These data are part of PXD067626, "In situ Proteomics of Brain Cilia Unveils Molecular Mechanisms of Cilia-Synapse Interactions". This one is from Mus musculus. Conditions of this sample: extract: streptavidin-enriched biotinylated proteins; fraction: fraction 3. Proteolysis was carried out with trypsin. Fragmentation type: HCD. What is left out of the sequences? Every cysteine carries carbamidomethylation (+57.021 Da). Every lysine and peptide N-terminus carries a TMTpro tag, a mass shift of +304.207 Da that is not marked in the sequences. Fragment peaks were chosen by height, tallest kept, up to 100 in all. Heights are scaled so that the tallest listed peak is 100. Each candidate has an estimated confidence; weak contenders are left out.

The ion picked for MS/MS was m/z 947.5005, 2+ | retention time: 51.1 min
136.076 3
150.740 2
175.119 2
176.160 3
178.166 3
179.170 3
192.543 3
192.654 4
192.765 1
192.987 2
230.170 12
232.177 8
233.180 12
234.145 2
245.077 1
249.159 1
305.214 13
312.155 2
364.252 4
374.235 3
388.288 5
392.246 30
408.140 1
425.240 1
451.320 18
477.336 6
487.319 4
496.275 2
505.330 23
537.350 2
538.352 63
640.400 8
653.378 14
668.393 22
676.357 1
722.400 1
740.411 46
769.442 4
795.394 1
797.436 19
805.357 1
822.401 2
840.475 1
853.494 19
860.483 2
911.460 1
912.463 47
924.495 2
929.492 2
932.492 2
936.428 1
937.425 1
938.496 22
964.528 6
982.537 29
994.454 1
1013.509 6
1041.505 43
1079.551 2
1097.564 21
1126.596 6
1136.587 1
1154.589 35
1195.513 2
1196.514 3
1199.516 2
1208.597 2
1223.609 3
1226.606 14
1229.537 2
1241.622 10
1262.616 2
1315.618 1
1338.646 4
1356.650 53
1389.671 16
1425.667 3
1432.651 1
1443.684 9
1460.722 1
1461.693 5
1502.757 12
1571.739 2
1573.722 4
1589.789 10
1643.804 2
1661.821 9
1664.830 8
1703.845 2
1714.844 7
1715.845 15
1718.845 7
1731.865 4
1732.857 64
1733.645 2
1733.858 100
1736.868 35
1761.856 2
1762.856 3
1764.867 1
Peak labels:
451.320  y1 +K
538.352  y2 +S
653.378  y3 +D
740.411  y4 +S
853.494  y5 +I
982.537  y6 +E
1097.564  y7 +D
1226.606  y8 +E
1389.671  y9 +Y
1502.757  y10 +L
392.246  b1 +S
505.330  b2 +L
668.393  b3 +Y
797.436  b4 +E
912.463  b5 +D
1041.505  b6 +E
1154.589  b7 +I
1241.622  b8 +S
1356.650  b9 +D
1443.684  b10 +S
722.400  y4-H2O
964.528  y6-H2O
1079.551  y7-H2O
1208.597  y8-H2O
487.319  b2-H2O
1136.587  b7-H2O
1223.609  b8-H2O
1338.646  b9-H2O
1425.667  b10-H2O
364.252  a1
477.336  a2
640.400  a3
769.442  a4
1013.509  a6
1126.596  a7
938.496  parent-H2O++
245.077  int. ED
408.140  int. YED
136.076  imm. Y
305.214  cleaved tag
Assignment: SLYEDEISDSK (prob. 0.99)
Modified residues: only the fixed ones
Molecular formula: C70[13C]14H134N14[15N]4O30
Mass error: +0.0 ppm
Intensity explained: 62%
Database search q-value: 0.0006
Specificity: one end was not made by the enzyme
Stretches of unproven order: none